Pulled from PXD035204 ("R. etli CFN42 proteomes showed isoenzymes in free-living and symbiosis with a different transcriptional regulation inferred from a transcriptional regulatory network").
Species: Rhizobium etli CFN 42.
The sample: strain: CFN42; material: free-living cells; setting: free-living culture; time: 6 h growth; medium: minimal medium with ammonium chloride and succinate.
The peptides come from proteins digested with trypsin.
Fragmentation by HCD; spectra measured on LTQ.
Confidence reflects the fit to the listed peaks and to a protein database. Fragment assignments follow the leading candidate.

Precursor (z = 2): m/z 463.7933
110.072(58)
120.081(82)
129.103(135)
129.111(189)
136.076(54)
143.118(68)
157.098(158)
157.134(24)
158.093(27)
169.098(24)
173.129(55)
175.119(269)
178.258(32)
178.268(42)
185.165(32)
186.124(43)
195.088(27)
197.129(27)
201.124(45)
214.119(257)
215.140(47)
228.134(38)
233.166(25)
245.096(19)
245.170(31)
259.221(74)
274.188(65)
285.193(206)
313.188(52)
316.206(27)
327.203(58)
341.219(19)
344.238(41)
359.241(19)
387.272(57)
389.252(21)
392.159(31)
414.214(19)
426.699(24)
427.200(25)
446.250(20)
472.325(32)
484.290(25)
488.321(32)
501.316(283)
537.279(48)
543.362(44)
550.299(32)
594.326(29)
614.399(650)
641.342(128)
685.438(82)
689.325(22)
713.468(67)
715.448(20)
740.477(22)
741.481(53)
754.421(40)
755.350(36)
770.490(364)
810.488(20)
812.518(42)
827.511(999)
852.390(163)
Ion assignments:
y1 175.119
y2 274.188
y3 387.272
y4 501.316
y5 614.399
y6 713.468
y7 770.490
y8 827.511
b2 157.098
b3 214.119
b4 313.188
y1-NH3 158.093
y4-NH3 484.290
y8-NH3 810.488
a2 129.103
a3 186.124
a4 285.193
LN internal 228.134
VLN internal 327.203
LNI internal 341.219
Candidates, best first:
1) VGGVLNIVR [99%]
Modifications: none; Chemical formula: C41H75N13O11; Precursor error: +1.2 ppm; Explained intensity: 65%; Cleavages seen: 8 of 8; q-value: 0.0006; Organism: Rhizobium etli; Stretches of unproven order: none